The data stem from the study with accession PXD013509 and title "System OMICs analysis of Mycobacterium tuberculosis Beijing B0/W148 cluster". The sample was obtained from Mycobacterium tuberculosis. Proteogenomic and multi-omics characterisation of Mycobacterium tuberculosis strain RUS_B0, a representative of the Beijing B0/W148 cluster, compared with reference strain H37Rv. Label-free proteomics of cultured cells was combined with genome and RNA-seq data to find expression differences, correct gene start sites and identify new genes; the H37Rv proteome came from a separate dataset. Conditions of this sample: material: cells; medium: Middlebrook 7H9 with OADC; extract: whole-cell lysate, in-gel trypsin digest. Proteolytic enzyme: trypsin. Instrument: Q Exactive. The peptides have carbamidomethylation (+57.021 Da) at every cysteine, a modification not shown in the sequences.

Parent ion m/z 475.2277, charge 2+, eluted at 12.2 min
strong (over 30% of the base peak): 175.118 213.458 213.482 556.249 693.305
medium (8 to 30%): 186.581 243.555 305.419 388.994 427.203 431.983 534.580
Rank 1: [+42.0106]-TIHEHDR [firm, 99%]
Modifications: acetylation on the N-terminus; Molecular formula: C39H60N14O14; Theoretical neutral mass: 948.4413 Da; Bonds covered: 4 of 6; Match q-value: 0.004; Neutral mass: 948.441 Da; Residues whose order the peaks leave open: T1-I2, H5-D6
Peak assignments:
m/z 175.118: y1
m/z 427.203: y3
m/z 556.249: y4
m/z 693.305: y5